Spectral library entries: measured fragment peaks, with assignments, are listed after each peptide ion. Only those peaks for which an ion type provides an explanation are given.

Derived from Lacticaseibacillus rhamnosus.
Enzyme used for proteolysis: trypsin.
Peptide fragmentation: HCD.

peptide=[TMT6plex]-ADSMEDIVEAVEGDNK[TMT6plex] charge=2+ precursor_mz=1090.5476
1764.852; 136 y14
1690.764; 150 b14
1519.727; 109 b12 iso1
1518.724; 98 b12
1417.743; 118 y11
1389.682; 184 b11
1303.709; 214 y10 iso1
1302.711; 203 y10
1290.606; 239 b10
1219.572; 270 b9
1189.625; 228 y9
1081.542; 232 precursor-H2O 2+
991.465; 353 b7
961.517; 288 y7
890.480; 176 y6
878.378; 1000 b6
791.411; 324 y5
763.354; 226 b5
662.368; 341 y4
634.306; 167 b4
588.318; 62 y3-NH3
503.267; 168 b3
490.319; 966 y2
416.235; 676 b2
376.276; 252 y1
301.208; 158 b1
273.212; 87 a1
230.170; 815 tag ion
Conf.: confident, 99%